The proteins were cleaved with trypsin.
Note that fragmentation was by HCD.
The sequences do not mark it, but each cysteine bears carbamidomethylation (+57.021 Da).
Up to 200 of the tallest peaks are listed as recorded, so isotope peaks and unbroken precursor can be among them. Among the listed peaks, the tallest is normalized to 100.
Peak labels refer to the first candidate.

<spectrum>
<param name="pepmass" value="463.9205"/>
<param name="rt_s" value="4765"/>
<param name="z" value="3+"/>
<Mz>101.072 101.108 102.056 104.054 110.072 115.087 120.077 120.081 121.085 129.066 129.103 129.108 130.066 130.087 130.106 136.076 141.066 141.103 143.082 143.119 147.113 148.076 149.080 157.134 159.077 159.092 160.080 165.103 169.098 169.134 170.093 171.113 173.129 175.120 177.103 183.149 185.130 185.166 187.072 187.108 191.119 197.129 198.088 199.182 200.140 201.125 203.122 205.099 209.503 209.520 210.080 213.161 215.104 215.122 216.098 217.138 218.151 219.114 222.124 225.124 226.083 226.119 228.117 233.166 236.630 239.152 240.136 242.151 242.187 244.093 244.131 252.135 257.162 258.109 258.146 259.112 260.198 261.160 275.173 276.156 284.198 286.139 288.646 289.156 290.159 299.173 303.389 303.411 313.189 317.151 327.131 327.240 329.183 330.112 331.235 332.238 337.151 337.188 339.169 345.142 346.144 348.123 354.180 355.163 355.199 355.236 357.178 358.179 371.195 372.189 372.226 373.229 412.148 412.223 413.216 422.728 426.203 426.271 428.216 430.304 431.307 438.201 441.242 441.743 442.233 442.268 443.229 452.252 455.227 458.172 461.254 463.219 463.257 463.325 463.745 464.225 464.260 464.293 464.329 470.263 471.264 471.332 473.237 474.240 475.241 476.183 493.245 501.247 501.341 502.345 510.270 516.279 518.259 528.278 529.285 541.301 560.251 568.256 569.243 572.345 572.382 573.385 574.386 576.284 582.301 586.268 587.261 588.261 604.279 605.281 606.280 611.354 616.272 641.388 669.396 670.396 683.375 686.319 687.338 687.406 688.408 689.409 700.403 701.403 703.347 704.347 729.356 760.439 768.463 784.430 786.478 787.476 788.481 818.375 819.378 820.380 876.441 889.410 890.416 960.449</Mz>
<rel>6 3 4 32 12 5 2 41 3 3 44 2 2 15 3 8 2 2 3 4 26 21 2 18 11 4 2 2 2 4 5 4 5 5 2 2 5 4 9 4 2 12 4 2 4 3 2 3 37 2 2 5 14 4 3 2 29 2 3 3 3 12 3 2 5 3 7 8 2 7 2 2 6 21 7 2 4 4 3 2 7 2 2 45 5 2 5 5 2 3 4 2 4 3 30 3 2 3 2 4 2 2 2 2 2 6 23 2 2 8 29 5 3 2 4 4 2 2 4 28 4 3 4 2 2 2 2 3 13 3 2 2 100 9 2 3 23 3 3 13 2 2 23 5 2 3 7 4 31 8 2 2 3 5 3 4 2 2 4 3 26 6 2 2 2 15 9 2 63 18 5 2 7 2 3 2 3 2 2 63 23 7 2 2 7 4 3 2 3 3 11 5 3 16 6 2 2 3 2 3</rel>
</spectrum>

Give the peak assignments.
101.072 immonium Q, 101.108 a1, 104.054 immonium M, 115.087 int. AA-CO, 120.081 b2-H2O++, 129.103 y1-H2O, 130.087 y1-NH3, 143.082 int. AA, 143.119 int. AV-CO, 147.113 y1, 157.134 int. LA-CO, 159.077 int. DA-CO, 160.080 int. DA-CO 13C, 171.113 int. AV, 185.130 int. LA, 185.166 int. VL-CO, 187.072 int. DA, 187.108 int. VD-CO, 200.140 y2-H2O, 201.125 y2-NH3, 213.161 int. VL, 215.104 int. VD, 216.098 int. QD-CO, 218.151 y2, 228.117 b4-H2O++, 239.152 b2-H2O, 240.136 b2-NH3, 242.151 int. AAV, 244.093 int. QD, 257.162 b2, 258.109 int. DAA, 259.112 int. DAA 13C, 284.198 int. AVL, 286.139 int. VDA, 327.131 int. QDT-H2O, 330.112 int. DTM-H2O, 331.235 y3, 332.238 y3 13C, 345.142 int. QDT, 346.144 int. MVD, 348.123 int. DTM, 354.180 b3-H2O, 355.163 b3-NH3, 355.236 int. AAVL, 357.178 int. VDAA, 358.179 int. VDAA 13C, 372.189 b3, 430.304 y4, 431.307 y4 13C, 455.227 b4-H2O, 473.237 b4, 474.240 b4 13C, 475.241 b4 13C2, 476.183 int. QDTM, 501.341 y5, 502.345 y5 13C, 572.382 y6, 573.385 y6 13C, 574.386 y6 13C2, 576.284 a5, 586.268 b5-H2O, 604.279 b5, 605.281 b5 13C, 606.280 b5 13C2, 669.396 y7-H2O, 670.396 y7-H2O 13C, 686.319 b6-NH3, 687.406 y7, 688.408 y7 13C, 689.409 y7 13C2, 703.347 b6, 704.347 b6 13C, 768.463 y8-H2O, 786.478 y8, 787.476 y8 13C, 788.481 y8 13C2, 818.375 b7, 819.378 b7 13C, 820.380 b7 13C2, 889.410 b8, 890.416 b8 13C, 960.449 b9

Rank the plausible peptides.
{"KQDTMVDAAVLAK": "high"}

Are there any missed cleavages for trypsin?
It contains 1, located after K1.

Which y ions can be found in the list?
y1, y2, y3, y4, y5, y6, y7 and y8.

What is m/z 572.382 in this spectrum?
The peak at m/z 572.382 is y6: the last 6 residues (AAVLAK), charge 1+.